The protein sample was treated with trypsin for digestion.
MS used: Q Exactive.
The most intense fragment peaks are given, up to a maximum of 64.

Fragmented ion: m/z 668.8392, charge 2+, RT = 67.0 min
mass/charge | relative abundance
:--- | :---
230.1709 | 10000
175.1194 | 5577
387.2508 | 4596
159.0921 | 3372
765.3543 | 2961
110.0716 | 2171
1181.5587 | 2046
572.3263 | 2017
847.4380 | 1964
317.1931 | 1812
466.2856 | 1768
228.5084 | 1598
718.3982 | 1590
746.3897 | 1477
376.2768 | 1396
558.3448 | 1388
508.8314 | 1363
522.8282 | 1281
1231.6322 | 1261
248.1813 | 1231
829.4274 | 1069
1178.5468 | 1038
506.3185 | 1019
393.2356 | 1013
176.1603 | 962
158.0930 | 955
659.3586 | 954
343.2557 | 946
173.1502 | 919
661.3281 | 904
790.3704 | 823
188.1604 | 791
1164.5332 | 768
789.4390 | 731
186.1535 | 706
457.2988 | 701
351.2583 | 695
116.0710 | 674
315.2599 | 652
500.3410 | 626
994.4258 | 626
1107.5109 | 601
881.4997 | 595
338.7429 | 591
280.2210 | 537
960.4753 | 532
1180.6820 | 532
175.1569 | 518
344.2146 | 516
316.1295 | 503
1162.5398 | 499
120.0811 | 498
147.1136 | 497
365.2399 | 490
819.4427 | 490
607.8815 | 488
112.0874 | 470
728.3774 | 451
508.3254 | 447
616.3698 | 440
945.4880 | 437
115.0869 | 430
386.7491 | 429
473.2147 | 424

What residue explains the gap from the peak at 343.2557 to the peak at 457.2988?
The residue matching the gap of 114.0431 is asparagine (N), residue mass 114.0429.

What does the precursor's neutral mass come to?
First m/z − 1.00728, then × 2: 1335.664 Da.

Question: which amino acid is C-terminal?
That is arginine (R).

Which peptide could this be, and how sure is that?
(tmt)-LNDSSTWER (confidence 99%)

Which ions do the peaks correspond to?
m/z 112.0874: R-NH3 immonium
m/z 158.0930: y1-NH3
m/z 159.0921: W immonium
m/z 175.1194: y1
m/z 230.1709: whole tag
m/z 315.2599: a1
m/z 343.2557: b1
m/z 457.2988: b2
m/z 473.2147: y3-NH3
m/z 572.3263: b3
m/z 659.3586: b4
m/z 718.3982: a5
m/z 728.3774: b5-H2O
m/z 746.3897: b5
m/z 765.3543: y6
m/z 819.4427: a6
m/z 829.4274: b6-H2O
m/z 847.4380: b6
m/z 994.4258: y8

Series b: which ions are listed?
b1, b2, b3, b4, b5 and b6.

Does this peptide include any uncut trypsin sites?
No.